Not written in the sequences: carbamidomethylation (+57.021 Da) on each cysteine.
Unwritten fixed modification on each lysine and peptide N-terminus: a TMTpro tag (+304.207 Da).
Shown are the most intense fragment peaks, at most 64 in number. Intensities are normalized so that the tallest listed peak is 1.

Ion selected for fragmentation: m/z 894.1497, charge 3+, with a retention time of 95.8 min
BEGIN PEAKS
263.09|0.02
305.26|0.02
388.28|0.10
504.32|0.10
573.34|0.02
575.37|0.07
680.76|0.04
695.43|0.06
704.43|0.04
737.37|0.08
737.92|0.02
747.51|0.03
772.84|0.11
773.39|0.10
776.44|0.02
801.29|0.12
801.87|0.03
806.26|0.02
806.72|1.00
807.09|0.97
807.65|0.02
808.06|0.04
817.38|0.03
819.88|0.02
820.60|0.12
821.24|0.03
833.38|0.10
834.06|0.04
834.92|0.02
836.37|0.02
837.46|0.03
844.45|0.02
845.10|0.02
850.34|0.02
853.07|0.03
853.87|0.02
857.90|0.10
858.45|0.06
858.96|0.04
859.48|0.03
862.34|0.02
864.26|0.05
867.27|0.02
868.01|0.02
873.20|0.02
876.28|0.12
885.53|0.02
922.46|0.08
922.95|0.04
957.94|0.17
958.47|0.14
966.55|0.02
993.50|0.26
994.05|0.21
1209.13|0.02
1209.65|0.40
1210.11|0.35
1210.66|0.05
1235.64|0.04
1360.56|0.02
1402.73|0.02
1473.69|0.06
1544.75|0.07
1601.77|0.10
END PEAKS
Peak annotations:
  263.09 y2
  695.43 y3
  837.46 y5
  966.55 y6
  1402.73 b11
  1473.69 b12
  737.37 b12^2+
  1544.75 b13
  772.84 b13^2+
  1601.77 b14
  801.29 b14^2+
  857.90 b15^2+
  922.46 b16^2+
  957.94 b17^2+
  1209.65 b19^2+
  820.60 y5-17
  817.38 a6
  993.50 b18^2+ or y17-18^2+
Candidate sequences:
#1 DGAEAPTEEVVAAGLEAAKPF	near certain, 99%
PTMs: only the fixed ones
Molecular formula: C107[13C]14H192N24[15N]4O39
Theoretical neutral mass: 2679.4253 Da
Error: +0.8 ppm
Explained intensity: 31%
Bonds covered: 9 of 20
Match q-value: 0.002
Protein: Polyribonucleotide nucleotidyltransferase (pnp, A0A291QHG1)
Neutral mass: 2679.427 Da
Specificity: one end was not made by the enzyme

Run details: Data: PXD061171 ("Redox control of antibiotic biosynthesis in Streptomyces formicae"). Sample origin: Streptomyces formicae. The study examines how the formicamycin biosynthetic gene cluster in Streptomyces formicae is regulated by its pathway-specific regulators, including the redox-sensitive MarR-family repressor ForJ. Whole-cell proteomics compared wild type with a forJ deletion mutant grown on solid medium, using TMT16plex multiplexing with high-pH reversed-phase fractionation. Digested with trypsin. For these measurements the instrument was Orbitrap Eclipse and fragmentation was done by CID. MS2 resolution: low (0.5 m/z tolerance).